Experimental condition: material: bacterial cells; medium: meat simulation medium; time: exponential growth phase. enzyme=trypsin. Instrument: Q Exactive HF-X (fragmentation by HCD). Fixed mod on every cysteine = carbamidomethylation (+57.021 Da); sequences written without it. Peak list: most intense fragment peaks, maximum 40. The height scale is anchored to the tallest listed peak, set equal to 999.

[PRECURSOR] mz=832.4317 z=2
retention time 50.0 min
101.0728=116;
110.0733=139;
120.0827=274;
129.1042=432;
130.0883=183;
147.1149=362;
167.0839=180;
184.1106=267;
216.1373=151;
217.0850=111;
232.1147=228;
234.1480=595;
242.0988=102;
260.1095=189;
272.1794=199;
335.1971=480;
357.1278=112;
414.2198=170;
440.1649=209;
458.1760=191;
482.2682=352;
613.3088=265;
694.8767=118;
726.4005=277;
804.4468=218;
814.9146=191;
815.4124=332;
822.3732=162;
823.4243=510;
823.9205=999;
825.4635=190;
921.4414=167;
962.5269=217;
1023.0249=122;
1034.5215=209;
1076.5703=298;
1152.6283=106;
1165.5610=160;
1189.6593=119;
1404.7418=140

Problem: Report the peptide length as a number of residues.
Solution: 14 residues long.

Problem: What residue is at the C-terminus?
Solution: K = lysine.

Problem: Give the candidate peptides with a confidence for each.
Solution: QMNTLNHVLMFTSK, firm, 99%

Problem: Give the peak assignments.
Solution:
y1 147.1149
y2 234.1480
y3 335.1971
y4 482.2682
y5 613.3088
y6 726.4005
y7 825.4635
y8 962.5269
y9 1076.5703
y10 1189.6593
y12 1404.7418
b2 260.1095
y1-H2O 129.1042
y1-NH3 130.0883
y2-H2O 216.1373
b2-H2O 242.0988
b3-NH3 357.1278
b4-NH3 458.1760
b7-NH3 822.3732
b8-NH3 921.4414
b9-NH3 1034.5215
b10-NH3 1165.5610
a1 101.0728
a2 232.1147
prec-H2O^2 823.4243
prec-NH3^2 823.9205
immonium H 110.0733
immonium F 120.0827

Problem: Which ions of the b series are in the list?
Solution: b2.

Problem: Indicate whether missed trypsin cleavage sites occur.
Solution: Missed sites: 0.

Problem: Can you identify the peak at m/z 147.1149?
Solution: That's y1 at m/z 147.1149, in other words the last residue (K), charge 1+.

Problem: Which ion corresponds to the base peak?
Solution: m/z 823.9205 represents prec-NH3^2, namely the whole peptide after loss of ammonia.